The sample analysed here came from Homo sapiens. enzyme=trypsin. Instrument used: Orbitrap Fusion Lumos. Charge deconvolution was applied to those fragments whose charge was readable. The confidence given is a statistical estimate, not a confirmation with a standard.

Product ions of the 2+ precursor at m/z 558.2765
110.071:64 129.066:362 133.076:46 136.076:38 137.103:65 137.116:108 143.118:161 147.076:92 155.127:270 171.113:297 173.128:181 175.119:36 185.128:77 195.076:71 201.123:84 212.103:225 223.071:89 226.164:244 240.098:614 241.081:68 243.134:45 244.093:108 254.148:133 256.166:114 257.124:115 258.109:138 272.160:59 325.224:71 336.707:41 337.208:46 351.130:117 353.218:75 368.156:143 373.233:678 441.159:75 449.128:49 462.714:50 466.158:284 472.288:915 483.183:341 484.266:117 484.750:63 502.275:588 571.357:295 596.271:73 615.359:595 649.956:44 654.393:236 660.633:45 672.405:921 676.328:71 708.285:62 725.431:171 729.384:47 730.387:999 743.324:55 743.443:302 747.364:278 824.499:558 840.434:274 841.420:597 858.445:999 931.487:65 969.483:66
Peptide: EQQDLEFAK(+8.01), 99%
Monoisotopic mass: 1114.5386 Da | Mass error: -0.1 ppm | Bonds covered: 7 of 8 | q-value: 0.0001 | Source protein: 26S proteasome non-ATPase regulatory subunit 3 (PSMD3, O43242) | Organism: Homo sapiens
Explained peaks: y1-H2O 137.116, y1 155.127, y2 226.164, b2-H2O 240.098, b2-NH3 241.081, int(LE) 243.134, int(QD) 244.093, int(QQ) 257.124, b2 258.109, b3-H2O 368.156, y3 373.233, b4-H2O 483.183, y4-H2O 484.266, y8-H2O++ 484.750, y4 502.275, b5-H2O 596.271, y5 615.359, y6 730.387, b6 743.324, y7-H2O 840.434, y7-NH3 841.420, y7 858.445, y8-NH3 969.483